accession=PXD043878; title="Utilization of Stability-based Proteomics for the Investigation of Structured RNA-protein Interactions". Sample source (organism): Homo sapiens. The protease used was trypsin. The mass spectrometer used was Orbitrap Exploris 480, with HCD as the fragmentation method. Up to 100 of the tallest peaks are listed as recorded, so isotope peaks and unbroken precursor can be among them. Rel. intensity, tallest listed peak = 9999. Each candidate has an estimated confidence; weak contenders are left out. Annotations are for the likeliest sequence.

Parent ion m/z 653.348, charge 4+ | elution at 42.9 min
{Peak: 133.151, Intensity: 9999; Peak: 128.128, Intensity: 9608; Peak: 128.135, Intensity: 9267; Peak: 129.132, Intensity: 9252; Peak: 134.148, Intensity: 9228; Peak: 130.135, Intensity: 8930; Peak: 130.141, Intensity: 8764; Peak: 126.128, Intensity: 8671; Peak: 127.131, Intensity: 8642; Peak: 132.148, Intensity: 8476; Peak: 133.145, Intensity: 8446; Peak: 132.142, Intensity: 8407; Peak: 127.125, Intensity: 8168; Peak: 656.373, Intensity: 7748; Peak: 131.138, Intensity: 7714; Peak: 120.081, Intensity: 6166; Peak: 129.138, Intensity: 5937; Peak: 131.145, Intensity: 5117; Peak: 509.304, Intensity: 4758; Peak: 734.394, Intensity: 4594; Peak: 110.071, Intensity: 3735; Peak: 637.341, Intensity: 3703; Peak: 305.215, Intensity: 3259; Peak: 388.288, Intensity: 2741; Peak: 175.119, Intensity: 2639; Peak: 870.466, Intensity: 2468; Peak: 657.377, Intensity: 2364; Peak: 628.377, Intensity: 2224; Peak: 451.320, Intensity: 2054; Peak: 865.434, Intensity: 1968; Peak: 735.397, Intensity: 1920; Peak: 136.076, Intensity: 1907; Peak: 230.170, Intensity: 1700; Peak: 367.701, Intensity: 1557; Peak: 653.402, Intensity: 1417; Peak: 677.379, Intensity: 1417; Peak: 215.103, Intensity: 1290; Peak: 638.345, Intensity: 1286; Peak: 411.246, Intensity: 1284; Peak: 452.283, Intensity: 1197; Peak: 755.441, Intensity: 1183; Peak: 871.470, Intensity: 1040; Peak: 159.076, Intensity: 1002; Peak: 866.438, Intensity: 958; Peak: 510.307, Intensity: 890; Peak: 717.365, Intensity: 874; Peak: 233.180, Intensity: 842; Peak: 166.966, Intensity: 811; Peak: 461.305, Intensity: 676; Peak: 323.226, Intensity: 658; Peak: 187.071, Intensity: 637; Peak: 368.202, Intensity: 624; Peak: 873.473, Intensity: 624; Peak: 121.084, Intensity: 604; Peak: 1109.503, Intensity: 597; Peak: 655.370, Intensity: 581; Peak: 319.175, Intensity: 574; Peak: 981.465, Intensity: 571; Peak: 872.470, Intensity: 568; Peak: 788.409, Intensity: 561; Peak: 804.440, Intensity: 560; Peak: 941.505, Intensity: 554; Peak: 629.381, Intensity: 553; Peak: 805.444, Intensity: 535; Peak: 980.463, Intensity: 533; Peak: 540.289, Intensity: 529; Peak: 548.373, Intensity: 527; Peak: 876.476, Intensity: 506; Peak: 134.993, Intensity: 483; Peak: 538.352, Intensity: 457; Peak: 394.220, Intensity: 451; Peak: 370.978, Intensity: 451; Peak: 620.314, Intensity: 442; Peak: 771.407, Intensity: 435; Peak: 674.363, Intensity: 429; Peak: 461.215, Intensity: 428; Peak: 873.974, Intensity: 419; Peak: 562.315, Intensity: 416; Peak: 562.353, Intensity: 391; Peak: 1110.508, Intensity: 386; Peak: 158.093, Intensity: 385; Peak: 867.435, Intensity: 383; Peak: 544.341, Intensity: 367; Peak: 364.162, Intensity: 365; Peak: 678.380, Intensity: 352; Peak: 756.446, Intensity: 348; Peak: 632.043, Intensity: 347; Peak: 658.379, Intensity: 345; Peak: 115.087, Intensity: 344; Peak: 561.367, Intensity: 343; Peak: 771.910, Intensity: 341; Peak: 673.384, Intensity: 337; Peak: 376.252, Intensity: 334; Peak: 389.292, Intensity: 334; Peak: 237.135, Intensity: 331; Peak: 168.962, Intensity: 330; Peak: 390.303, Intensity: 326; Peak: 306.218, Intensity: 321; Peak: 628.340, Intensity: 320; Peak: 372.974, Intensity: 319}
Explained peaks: y(1) at 175.119, y(3) at 411.246, y(4) at 540.289, y(5) at 637.341, y(5) 2+ at 319.175, y(6) at 734.394, y(6) 2+ at 367.701, y(7) at 865.434, y(8) at 980.463, y(9) at 1109.503, y(10) 2+ at 771.407, b(1) at 452.283, b(2) at 509.304, b(3) at 656.373, b(4) at 755.441, b(5) at 870.466, b(6) at 941.505, b(10) 2+ at 873.473, y(1)-NH3 at 158.093, y(3)-NH3 at 394.220, y(5)-NH3 at 620.314, y(6)-NH3 at 717.365, a(3) at 628.377, int DA-CO at 159.076, int DA at 187.071, int VD at 215.103, int HV at 237.135, int PEH at 364.162, int PPEH at 461.215, int K[TMTpro]E-H2O at 544.341, int QK[TMTpro] at 561.367, int K[TMTpro]E at 562.353, int K[TMTpro]ED at 677.379, imm. H at 110.071, imm. F at 120.081, intact tag at 305.215, tag reporter at 126.128, tag reporter at 127.125, tag reporter at 127.131, tag reporter at 128.128, tag reporter at 128.135, tag reporter at 129.132, tag reporter at 129.138, tag reporter at 130.135, tag reporter at 130.141, tag reporter at 131.138, tag reporter at 131.145, tag reporter at 132.142, tag reporter at 132.148, tag reporter at 133.145, tag reporter at 133.151, tag reporter at 134.148, imm. F iso1 at 121.084, intact tag iso1 at 306.218, y(6) 2+ iso1 at 368.202, b(2) iso1 at 510.307, a(3) iso1 at 629.381, y(5) iso1 at 638.345, b(3) iso1 at 657.377, b(3) iso2 at 658.379, int K[TMTpro]ED iso1 at 678.380, y(6) iso1 at 735.397, b(4) iso1 at 756.446, y(10) 2+ iso1 at 771.910, y(7) iso1 at 866.438, y(7) iso2 at 867.435, b(5) iso1 at 871.470, b(5) iso2 at 872.470, b(10) 2+ iso1 at 873.974, y(8) iso1 at 981.465, y(9) iso1 at 1110.508
Proposed sequence: [TMTpro]-FGFVDAQK[TMTpro]EDMPPEHVR
ID confidence: 99%
Also possible: none
Mods: a TMTpro tag on the N-terminus and a TMTpro tag on K8; Calculated mass: 2609.3557 Da; Intensity explained: 91%; Backbone bonds with an ion: 15 of 16; From protein: Pre-mRNA-processing-splicing factor 8 (PRPF8, Q6P2Q9); Residues: 51-67